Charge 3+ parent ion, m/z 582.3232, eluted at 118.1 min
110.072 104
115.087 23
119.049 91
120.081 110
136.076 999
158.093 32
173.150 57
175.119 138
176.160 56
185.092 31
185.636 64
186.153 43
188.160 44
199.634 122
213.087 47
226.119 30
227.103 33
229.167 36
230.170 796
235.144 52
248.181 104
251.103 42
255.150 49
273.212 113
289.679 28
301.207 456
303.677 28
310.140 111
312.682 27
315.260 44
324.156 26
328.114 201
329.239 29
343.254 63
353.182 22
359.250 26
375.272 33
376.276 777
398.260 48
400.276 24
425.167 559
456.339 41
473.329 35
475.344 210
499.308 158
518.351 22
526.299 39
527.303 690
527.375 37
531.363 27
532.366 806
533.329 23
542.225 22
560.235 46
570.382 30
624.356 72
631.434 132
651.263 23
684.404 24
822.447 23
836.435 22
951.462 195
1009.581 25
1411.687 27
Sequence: [TMT6plex]-APEPPDDYVGVK[TMT6plex]
Reliability: almost certain, 99%
Other candidates: nothing close
Chemical formula: C74[13C]8H127N15[15N]2O24
Cleavages seen: 10 of 11
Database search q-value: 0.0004
Species: Emiliania huxleyi
Measured neutral mass: 1743.948 Da
Residues the ladder does not order: P5-D6
Interpreted peaks:
110.072 104 unassigned
115.087 23 unassigned
119.049 91 unassigned
120.081 110 unassigned
136.076 999 imm Y
158.093 32 unassigned
173.150 57 unassigned
175.119 138 unassigned
176.160 56 unassigned
185.092 31 internal PD-CO
185.636 64 unassigned
186.153 43 unassigned
188.160 44 unassigned
199.634 122 unassigned
213.087 47 internal PD
226.119 30 unassigned
227.103 33 internal PE
229.167 36 unassigned
230.170 796 intact tag
235.144 52 unassigned
248.181 104 unassigned
251.103 42 unassigned
255.150 49 unassigned
273.212 113 a1+
289.679 28 unassigned
301.207 456 b1+
303.677 28 unassigned
310.140 111 internal PPD
312.682 27 unassigned
315.260 44 unassigned
324.156 26 internal PEP
328.114 201 internal PDD
329.239 29 unassigned
343.254 63 unassigned
353.182 22 unassigned
359.250 26 y1-NH3+
375.272 33 unassigned
376.276 777 y1+
398.260 48 b2+
400.276 24 unassigned
425.167 559 internal PPDD
456.339 41 unassigned
473.329 35 unassigned
475.344 210 y2+
499.308 158 a3+
518.351 22 unassigned
526.299 39 unassigned
527.303 690 b3+
527.375 37 unassigned
531.363 27 unassigned
532.366 806 y3+
533.329 23 unassigned
542.225 22 unassigned
560.235 46 unassigned
570.382 30 unassigned
624.356 72 b4+
631.434 132 y4+
651.263 23 internal PEPPDD
684.404 24 unassigned
822.447 23 unassigned
836.435 22 b6+
951.462 195 b7+
1009.581 25 unassigned
1411.687 27 unassigned

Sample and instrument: Organism of origin: Emiliania huxleyi. Protein cleavage by trypsin. These are HCD spectra acquired on Q Exactive HF.